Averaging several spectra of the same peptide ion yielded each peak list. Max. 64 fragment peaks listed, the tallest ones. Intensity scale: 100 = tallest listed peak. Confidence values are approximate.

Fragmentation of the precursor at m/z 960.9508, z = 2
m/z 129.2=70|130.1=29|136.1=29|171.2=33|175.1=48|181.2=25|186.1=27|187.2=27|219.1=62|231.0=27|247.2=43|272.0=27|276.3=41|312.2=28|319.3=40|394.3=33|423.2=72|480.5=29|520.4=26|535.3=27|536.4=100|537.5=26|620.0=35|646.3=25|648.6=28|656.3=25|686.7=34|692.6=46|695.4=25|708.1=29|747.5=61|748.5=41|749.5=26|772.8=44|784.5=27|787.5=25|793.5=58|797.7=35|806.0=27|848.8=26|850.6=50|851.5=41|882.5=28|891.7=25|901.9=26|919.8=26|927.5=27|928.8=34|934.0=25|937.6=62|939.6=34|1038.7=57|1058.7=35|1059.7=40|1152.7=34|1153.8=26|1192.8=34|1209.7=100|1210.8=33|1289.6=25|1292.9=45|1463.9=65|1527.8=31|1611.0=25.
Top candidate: M(ox)VFGNM(ox)GNTSGTGVLFTR
Chance of being right: 99%
PTMs: oxidation on M1 and oxidation on M6
Theoretical neutral mass: 1919.8870 Da
Stretches of unproven order: M1-V2, G4-M6, G13-V14
Fragment assignments:
- y1, 175.1
- y2, 276.3
- y3, 423.2
- y4, 536.4
- y6, 692.6
- y7, 793.5
- y8, 850.6
- y9, 937.6
- y10, 1038.7
- y11, 1152.7
- y12, 1209.7
- y15, 1527.8
- b2, 247.2
- b3, 394.3
- b6-NH3, 695.4
- a2, 219.1
- y4 isotope, 537.5
- y11 isotope, 1153.8
- y12 isotope, 1210.8

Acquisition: Source species: Zea mays. Fragmented by HCD. Fragment m/z values are accurate only to about 0.5.